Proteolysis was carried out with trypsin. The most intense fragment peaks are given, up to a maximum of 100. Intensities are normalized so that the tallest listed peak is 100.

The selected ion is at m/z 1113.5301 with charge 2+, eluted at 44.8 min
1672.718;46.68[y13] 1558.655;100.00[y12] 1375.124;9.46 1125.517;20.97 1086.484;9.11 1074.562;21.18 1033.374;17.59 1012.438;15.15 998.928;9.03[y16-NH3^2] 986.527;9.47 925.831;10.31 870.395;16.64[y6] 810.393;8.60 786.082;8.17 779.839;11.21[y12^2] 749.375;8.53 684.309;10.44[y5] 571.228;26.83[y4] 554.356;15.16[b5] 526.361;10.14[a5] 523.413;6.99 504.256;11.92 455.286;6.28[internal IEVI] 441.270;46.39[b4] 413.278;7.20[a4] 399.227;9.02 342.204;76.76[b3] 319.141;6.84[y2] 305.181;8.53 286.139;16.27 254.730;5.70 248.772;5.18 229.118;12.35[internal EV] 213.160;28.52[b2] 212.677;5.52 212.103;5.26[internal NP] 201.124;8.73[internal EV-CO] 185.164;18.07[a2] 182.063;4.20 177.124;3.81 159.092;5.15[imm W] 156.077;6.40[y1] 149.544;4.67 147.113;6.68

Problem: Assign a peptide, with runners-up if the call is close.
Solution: VIEVINPDDDFVWIHDYH
P(correct): 99%
Next best: nothing close